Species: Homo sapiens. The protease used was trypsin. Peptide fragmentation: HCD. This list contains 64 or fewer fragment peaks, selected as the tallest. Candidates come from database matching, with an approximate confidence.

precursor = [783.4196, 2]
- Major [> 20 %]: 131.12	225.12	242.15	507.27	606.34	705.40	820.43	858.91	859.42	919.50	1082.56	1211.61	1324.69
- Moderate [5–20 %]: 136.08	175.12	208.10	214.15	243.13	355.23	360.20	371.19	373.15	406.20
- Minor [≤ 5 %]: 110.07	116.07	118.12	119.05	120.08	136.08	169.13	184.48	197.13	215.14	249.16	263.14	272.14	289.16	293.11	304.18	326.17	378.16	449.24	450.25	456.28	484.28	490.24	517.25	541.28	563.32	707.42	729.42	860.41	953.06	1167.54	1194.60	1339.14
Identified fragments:
175.12: y1
289.16: y2
360.20: y3
507.27: y4
606.34: y5
705.40: y6
820.43: y7
919.50: y8
1082.56: y9
1211.61: y10
1324.69: y11
242.15: b2
355.23: b3
484.28: b4
272.14: y2-NH3
490.24: y4-NH3
225.12: b2-NH3
214.15: a2
456.28: a4
215.14: internal LE-CO
243.13: internal LE
263.14: internal YV
293.11: internal EY
371.19: internal QLE
378.16: internal YVD
406.20: internal LEY
120.08: immonium F
136.08: immonium Y
Proposed sequence: LQLEYVDVVFANR
How sure: 99%
Elemental formula: C72H112N18O21
Calculated monoisotopic mass: 1564.8249 Da
Cleavages seen: 11 of 12
Neutral mass: 1564.825 Da
Residues whose order the peaks leave open: L1-Q2